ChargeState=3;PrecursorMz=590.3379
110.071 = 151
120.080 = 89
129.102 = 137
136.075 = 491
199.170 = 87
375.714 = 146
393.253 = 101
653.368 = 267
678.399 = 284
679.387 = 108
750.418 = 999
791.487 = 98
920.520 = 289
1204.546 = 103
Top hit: KGPAPLNLEVPPYVFK
ID confidence: probable
Mods: none
Formula: C86H133N19O21
Calculated mass: 1767.9923 Da
Error: -0.3 ppm
Bond coverage: 6 of 15
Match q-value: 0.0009
Order not fixed by the main ion series: K1-N7, P12-Y13, V14-K16
What each peak is:
393.25 → y3
653.37 → y5
750.42 → y6
375.71 → y6++
678.40 → b7
791.49 → b8
920.52 → b9
129.10 → y1-H2O
120.08 → imm. F
136.08 → imm. Y

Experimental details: Virions purified by sucrose gradient, lysed in 0.5% SDS at 65°C, TCA precipitated, reduced with DTT, alkylated with iodoacetamide, trypsin digested; nanoLC-MS/MS on EASY-nLC 1200 with Q Exactive Plus, Mascot search. Conditions of this sample: organism: Medusavirus; material: purified virus particles; extract: whole virion proteins, tryptic digest; genome: AP018495. Digestion was done with trypsin. MS/MS acquired on Q Exactive Plus.